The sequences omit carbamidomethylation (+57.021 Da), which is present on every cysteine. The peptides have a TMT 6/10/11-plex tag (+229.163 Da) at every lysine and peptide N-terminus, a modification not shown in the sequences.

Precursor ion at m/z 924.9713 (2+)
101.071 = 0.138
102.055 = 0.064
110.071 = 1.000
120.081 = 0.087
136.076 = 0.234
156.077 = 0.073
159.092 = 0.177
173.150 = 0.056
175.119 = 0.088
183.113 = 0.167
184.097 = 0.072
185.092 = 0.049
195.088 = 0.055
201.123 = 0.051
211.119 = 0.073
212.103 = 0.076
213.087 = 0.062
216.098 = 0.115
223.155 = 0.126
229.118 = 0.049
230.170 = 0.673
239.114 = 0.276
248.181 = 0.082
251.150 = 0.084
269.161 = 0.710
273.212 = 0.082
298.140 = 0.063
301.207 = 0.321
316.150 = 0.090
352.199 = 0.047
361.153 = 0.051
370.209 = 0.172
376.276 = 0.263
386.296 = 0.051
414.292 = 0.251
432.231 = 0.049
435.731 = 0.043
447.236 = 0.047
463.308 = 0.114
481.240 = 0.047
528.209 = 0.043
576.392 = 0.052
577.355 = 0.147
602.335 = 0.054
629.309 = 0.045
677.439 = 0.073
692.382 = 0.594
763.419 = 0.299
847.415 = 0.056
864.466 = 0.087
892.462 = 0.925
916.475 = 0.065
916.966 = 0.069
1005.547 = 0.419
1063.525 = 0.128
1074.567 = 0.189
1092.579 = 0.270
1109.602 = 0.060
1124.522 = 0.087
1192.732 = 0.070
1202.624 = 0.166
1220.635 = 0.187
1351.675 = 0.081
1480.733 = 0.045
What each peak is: y2 +HI (269.161), y3 +T (370.209), y5 +MQ (629.309), b1 +A (301.207), b2 +L (414.292), b3 +Y (577.355), b4 +D (692.382), b5 +A (763.419), b6 +E (892.462), b7 +L (1005.547), b8 +S (1092.579), b9 +Q (1220.635), b10 +M (1351.675), y2-18 (251.150), y3-18 (352.199), y4-17 (481.240), b8-18 (1074.567), b9-18 (1202.624), a1 (273.212), a2 (386.296), a6 (864.466), internal LS-18 (183.113), internal LS (201.123), internal TH-28 (211.119), internal SQ (216.098), internal TH (239.114), internal MQT (361.153), imm Q (101.071), imm E (102.055), imm H (110.071), imm Y (136.076), intact tag (230.170)
Peptide call: ALYDAELSQMQTHI 0.99
Monoisotopic mass: 1847.9290 Da
Precursor error: -0.5 ppm
Bond coverage: 12 of 13
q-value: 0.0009
Precursor neutral mass: 1847.928 Da
Order not shown by the fragments: H13-I14

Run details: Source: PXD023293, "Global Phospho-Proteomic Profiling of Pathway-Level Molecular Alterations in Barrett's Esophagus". The material is from Homo sapiens. Sample details: material: esophageal biopsy; multiplexed: Barrett's esophagus, paired adjacent normal and non-Barrett's control biopsies. The protease here was trypsin. The mass spectrometer was Q Exactive HF-X. Fragment m/z values are singly charged equivalents where a charge could be assigned, and as recorded otherwise.